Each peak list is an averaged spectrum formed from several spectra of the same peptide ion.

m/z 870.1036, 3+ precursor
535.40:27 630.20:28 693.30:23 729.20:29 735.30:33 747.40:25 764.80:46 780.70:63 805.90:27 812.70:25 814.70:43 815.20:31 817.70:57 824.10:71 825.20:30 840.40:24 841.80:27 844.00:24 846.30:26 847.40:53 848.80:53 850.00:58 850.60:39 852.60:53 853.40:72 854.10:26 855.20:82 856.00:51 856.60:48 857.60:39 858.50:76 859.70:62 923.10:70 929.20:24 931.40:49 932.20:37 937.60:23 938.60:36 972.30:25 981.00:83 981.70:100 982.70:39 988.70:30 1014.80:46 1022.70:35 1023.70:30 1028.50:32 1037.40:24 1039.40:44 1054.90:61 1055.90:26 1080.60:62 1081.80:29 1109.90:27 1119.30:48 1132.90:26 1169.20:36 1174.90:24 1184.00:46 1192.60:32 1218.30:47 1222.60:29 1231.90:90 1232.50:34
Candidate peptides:
* ELEEFVQSSGEHGVVVFSLGSMIK: almost certain, 99%
Modifications: none
Intensity explained: 31%
Peak assignments: 535.40 y5, 729.20 b6-H2O, 735.30 y7, 747.40 b6, 764.80 b14(2+), 780.70 y15(2+), 814.70 b15(2+), 824.10 y16(2+), 931.40 y18(2+), 937.60 b17(2+), 981.00 y19(2+) or b18(2+), 1037.40 b19(2+), 1054.90 y20(2+), 1080.60 y10, 1119.30 y21(2+), 1184.00 y22(2+), 1222.60 b23-H2O(2+), 1231.90 b23(2+)

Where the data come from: The biological source of the sample is Rattus norvegicus. Note that fragmentation was by CID. Low-resolution MS/MS; allow 0.5 m/z on fragment masses.